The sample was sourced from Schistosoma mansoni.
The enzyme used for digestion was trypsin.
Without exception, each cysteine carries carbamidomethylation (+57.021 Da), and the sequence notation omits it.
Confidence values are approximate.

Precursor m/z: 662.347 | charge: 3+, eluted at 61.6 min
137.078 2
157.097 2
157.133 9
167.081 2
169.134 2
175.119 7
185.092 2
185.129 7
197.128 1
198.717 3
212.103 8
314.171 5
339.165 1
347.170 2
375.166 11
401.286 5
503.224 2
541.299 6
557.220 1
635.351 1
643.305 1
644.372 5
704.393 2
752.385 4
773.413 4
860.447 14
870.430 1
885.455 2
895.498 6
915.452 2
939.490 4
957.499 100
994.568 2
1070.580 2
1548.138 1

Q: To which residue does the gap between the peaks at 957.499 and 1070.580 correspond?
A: Here the gap is 113.081, a match for leucine or isoleucine (L/I) with its residue mass of 113.084.

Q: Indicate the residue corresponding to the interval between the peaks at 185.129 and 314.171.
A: Peak-to-peak difference 129.042; matches glutamate (E), residue mass 129.043.

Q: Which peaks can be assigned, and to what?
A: 175.119: y1 +R, 401.286: y3 +IL, 644.372: y5 +QD, 773.413: y6 +E, 860.447: y7 +S, 957.499: y8 +P, 1070.580: y9 +I, 185.129: b2 +AL, 314.171: b3 +E, 541.299: b6 +VGA, 752.385: b8 +PN, 915.452: b9 +Y, 939.490: y8-H2O, 157.133: a2, 157.097: internal VG, 167.081: internal PS-H2O, 185.092: internal PS, 212.103: internal PN, 375.166: internal PNY, 557.220: internal PSEQD

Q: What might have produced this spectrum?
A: ALEVGAPNYIPSEQDILR (prob. 99%)

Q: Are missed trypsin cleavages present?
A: Zero.

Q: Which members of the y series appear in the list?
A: y1, y3, y5, y6, y7, y8 and y9.

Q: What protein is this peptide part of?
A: Guanine nucleotide-binding protein G(s) subunit alpha (P30669), residues 166 to 183 (shared; other genes: 2).

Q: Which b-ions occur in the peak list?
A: b2, b3, b6, b8 and b9.